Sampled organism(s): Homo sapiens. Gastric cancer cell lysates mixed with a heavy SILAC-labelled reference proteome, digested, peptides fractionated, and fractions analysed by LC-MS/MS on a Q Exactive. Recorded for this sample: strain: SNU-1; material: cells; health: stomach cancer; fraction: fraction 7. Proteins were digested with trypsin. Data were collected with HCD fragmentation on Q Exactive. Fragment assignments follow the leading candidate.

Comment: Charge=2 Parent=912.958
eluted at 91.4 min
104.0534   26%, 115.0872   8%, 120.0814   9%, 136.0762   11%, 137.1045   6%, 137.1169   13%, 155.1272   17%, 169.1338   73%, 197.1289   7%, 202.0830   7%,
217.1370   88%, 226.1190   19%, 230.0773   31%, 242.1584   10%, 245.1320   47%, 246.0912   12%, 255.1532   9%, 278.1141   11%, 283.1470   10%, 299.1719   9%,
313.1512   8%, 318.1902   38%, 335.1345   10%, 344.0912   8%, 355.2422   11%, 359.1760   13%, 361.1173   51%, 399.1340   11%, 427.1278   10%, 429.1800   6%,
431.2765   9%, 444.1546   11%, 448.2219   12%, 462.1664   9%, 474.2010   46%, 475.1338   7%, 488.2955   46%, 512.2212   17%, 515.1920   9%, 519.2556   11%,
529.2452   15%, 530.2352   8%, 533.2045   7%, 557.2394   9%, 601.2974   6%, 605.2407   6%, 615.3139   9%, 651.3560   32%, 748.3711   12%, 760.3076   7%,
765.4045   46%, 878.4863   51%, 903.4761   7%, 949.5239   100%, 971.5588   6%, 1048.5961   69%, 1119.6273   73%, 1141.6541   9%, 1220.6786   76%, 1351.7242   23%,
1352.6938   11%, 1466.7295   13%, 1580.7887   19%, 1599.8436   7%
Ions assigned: immonium M = 104.0534; immonium Y = 136.0762; y1-H2O = 137.1169; y1 = 155.1272; internal ND-CO = 202.0830; a2 = 217.1370; internal ND = 230.0773; b2 = 245.1320; internal MN = 246.0912; internal NY = 278.1141; internal ALN = 299.1719; y2 = 318.1902; internal NYG = 335.1345; b3 = 359.1760; internal MND = 361.1173; y3 = 431.2765; internal LNYG = 448.2219; internal NDMT = 462.1664; b4 = 474.2010; y4 = 488.2955; b5 = 605.2407; y5 = 651.3560; y6-NH3 = 748.3711; b7-NH3 = 760.3076; y6 = 765.4045; y7 = 878.4863; y8 = 949.5239; y9 = 1048.5961; y10 = 1119.6273; y11 = 1220.6786; y12 = 1351.7242; y13 = 1466.7295; y14 = 1580.7887
Best match: LMNDMTAVALNYGIYK[Label:13C(6)15N(2)] (prob. 99%)
Calculated monoisotopic mass: 1823.9041 Da; Explained intensity: 74%; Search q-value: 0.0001; Protein match: Heat shock protein 105 kDa (HSPH1, Q92598); Protein positions: 170-185; Taxon: Homo sapiens; Precursor neutral mass: 1823.901 Da; Order not fixed by the main ion series: L1-M2